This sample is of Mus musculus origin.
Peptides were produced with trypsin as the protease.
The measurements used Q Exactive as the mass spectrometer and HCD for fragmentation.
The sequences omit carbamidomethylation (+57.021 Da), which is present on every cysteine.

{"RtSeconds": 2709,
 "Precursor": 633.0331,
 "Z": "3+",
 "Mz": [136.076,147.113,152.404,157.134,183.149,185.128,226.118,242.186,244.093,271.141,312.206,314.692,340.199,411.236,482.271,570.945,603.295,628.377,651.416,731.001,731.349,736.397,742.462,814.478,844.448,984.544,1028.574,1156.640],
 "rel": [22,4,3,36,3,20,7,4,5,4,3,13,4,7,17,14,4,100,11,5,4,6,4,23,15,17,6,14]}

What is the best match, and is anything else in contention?
1. AIIKPQYVDQIPK(+114.04)AAK 99%

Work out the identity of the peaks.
[(136.08, "immonium Y"), (147.11, "y1"), (157.13, "a2"), (185.13, "b2"), (226.12, "internal-PQ"), (242.19, "internal-IK"), (244.09, "internal-DQ"), (314.69, "y5²⁺"), (340.20, "internal-PK(+114.04)"), (411.24, "internal-PK(+114.04)A"), (482.27, "internal-PK(+114.04)AA"), (628.38, "y5"), (651.42, "b6"), (736.40, "y12²⁺"), (814.48, "b7"), (984.54, "y8"), (1028.57, "b9"), (1156.64, "b10")]

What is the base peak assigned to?
The signal at m/z 628.377 corresponds to y5, namely the last 5 residues (PKAAK), charge 1+.

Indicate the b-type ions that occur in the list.
b2, b6, b7, b9 and b10.